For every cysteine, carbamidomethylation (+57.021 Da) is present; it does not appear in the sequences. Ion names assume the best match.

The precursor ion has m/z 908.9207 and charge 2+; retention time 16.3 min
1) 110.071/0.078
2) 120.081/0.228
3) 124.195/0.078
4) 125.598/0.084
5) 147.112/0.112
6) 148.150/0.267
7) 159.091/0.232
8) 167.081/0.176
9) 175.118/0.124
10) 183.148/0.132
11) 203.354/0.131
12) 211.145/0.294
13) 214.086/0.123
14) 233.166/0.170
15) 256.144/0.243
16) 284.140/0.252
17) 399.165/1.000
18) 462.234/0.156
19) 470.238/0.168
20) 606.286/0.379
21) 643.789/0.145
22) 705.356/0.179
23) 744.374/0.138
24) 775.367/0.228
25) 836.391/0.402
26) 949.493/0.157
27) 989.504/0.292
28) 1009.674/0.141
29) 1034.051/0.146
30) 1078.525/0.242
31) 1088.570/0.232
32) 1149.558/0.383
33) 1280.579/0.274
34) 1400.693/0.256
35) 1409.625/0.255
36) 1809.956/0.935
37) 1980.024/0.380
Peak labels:
y1 147.112
y5 606.286
y6 705.356
y7 836.391
y8 949.493
y9 1078.525
y10 1149.558
y11 1280.579
y12 1409.625
a2 233.166
immonium F 120.081
immonium W 159.091
Assignment: LFM(+15.99)EMAELMVSEGWK, confident, 98%
Modified residues: oxidation on M3 | Elemental formula: C81H125N17O24S3 | Mass error: +1.3 ppm | Matched intensity: 33% | Bonds covered: 9 of 14 | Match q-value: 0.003 | Measured neutral mass: 1815.827 Da | Stretches of unproven order: L1-M3, S11-W14

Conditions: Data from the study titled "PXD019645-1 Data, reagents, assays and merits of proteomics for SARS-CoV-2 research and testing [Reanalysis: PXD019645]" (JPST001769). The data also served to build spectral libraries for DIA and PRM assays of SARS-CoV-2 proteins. Protein digestion was performed with trypsin. MS instrument: Orbitrap Fusion Lumos.